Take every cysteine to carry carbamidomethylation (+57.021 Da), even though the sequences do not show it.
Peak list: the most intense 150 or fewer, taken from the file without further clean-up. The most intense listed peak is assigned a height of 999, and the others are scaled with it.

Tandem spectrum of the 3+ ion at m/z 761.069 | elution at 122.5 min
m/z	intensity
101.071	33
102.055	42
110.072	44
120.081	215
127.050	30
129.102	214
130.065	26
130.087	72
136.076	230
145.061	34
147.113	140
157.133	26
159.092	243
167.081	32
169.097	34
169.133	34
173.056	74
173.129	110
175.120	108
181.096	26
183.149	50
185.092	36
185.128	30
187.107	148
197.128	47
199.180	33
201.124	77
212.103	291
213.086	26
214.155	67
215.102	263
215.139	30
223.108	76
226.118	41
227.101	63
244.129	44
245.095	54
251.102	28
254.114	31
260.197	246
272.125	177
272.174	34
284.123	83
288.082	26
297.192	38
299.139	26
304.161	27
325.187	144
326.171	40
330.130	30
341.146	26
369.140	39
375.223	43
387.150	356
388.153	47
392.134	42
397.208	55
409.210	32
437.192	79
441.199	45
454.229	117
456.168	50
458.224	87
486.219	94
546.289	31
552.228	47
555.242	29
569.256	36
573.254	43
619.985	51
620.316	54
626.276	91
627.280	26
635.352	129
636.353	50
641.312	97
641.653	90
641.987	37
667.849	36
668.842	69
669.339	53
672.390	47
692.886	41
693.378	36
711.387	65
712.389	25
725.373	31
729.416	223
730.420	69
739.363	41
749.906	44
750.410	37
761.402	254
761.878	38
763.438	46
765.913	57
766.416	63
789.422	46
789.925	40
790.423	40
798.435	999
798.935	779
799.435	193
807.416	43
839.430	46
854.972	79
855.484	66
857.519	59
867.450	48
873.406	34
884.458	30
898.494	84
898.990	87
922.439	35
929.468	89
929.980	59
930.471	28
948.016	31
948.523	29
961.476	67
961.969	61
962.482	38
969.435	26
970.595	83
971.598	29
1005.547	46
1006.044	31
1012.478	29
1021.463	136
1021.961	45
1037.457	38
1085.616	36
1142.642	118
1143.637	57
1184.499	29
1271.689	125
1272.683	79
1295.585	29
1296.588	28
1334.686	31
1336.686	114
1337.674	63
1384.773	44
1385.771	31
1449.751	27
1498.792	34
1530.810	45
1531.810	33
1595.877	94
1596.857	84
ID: GDVDVSIPNIEGDLKGPSLDIK (0.99)
PTMs: none
Calculated mass: 2280.1849 Da
Bonds covered: 18 of 21
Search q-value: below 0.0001
Protein match: AHNAK nucleoprotein (Ahnak, E9Q616)
Location: 2963-2984
Taxon: Mus musculus
Neutral mass: 2280.185 Da
Order not shown by the fragments: G1-D2, P17-L19
Peaks accounted for:
y15^2 798.435
y15^2 isotope 798.935
b4 387.150
internal-PN 212.103
internal-DV 215.102
y2 260.197
y7 729.416
y1-H2O 129.102
y15^2 2nd isotope 799.435
b3 272.125
internal-VS 187.107
internal-IPN 325.187
y1 147.113
y12 1271.689
y11 1142.642
internal-PNIE 454.229
internal-SI-CO 173.129
y15 1595.877
b5 486.219
internal-PNIEGD 626.276
a5 458.224
y17^2 isotope 898.990
y17^2 898.494
y9 970.595
y16^2 854.972
y12 isotope 1272.683
internal-SI 201.124
b2 173.056
y1-NH3 130.087
y7 isotope 730.420
y8 857.519
y11 isotope 1143.637
b4 isotope 388.153
y6 672.390
y15-H2O^2 789.422
y19^2 1005.547
y13 1384.773
y14^2 749.906
a3 244.129
b6 573.254
y3 375.223
imm. E 102.055
y13^2 692.886
y15-H2O^2 2nd isotope 790.423
y15-H2O^2 isotope 789.925
b4-H2O 369.140
y14^2 isotope 750.410
internal-PS 185.092
y10 1085.616
a2 145.061
internal-VS-H2O 169.097
y14 1498.792
internal-PS-H2O 167.081
y19^2 isotope 1006.044
y18^2 948.016
b3-H2O 254.114
y13 isotope 1385.771
internal-DVD 330.130
y9 isotope 971.598
b6-H2O 555.242
y18^2 isotope 948.523
internal-PNIEGD isotope 627.280

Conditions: Sample organism: Mus musculus. Sample details: genotype: wild type; material: lung; extract: integral membrane fraction (carbonate-extracted); time: adult. Digestion: trypsin.